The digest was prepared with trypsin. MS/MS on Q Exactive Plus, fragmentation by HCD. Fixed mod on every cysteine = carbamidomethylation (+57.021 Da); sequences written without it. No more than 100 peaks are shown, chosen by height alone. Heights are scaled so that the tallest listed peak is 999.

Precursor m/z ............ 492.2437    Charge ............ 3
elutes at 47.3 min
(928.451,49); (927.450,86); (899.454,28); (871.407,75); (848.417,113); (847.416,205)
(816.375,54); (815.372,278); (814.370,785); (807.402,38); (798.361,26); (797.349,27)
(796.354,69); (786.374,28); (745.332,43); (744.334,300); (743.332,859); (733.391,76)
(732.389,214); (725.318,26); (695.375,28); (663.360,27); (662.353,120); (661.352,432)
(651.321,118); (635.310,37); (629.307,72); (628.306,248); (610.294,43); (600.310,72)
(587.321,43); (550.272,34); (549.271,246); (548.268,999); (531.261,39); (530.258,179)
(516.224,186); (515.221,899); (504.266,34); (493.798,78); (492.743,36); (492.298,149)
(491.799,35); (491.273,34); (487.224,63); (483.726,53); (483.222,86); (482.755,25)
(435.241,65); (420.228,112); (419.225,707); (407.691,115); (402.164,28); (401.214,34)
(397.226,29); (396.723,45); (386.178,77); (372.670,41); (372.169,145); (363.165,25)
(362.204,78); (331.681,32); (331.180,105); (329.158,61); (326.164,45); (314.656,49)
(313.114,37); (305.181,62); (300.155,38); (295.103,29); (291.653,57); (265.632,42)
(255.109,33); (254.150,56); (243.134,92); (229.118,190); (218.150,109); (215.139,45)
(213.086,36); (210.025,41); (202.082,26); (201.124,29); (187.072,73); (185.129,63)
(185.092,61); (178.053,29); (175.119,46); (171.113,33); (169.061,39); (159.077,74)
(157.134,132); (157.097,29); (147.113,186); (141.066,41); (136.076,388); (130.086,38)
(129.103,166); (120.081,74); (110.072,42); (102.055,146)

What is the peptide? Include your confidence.
1. RGDGELDALEGGSAK (99%)

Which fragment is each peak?
- y6, 548.268
- b5, 515.221
- b7, 743.332
- b8, 814.370
- y5, 419.225
- y7, 661.352
- b7 isotope, 744.334
- b8 isotope, 815.372
- b6, 628.306
- y6 isotope, 549.271
- y8, 732.389
- y9, 847.416
- internal LD, 229.118
- b5 isotope, 516.224
- y1, 147.113
- y6-H2O, 530.258
- y1-H2O, 129.103
- Imm-E, 102.055
- b7++, 372.169
- internal AL-CO, 157.134
- y7 isotope, 662.353
- b8++, 407.691
- y9 isotope, 848.417
- y5 isotope, 420.228
- y2, 218.150
- y7++, 331.180
- internal EL, 243.134
- b9, 927.450
- y4, 362.204
- b4, 386.178
- y8 isotope, 733.391
- internal SA, 159.077
- internal GE, 187.072
- b6 isotope, 629.307
- a6, 600.310
- b8-H2O, 796.354
- internal AL, 185.129
- a5, 487.224
- y3, 305.181
- b3, 329.158
- b8 2nd isotope, 816.375
- b6++, 314.656
- b9 isotope, 928.451
- internal EL-CO, 215.139
- b6-H2O, 610.294
- b7 2nd isotope, 745.332
- y6-H2O++, 265.632
- internal SA-H2O, 141.066
- b7++ isotope, 372.670
- internal GE-H2O, 169.061
- y6-H2O isotope, 531.261
- y1-NH3, 130.086
- internal GEL, 300.155
- y5-H2O, 401.214
- y6 2nd isotope, 550.272
- y7++ isotope, 331.681
- y2-NH3, 201.124
- a9, 899.454
- a8, 786.374
- y7 2nd isotope, 663.360
- b7-H2O, 725.318
- internal GGS, 202.082
- b7-H2O++, 363.165

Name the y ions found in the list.
y1, y2, y3, y4, y5, y6, y7, y8 and y9.

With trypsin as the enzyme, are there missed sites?
1, located after R1.

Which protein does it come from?
Vab-10 (WBGene00097822, A0A2A6BT21, Pristionchus pacificus), residues 864 to 878.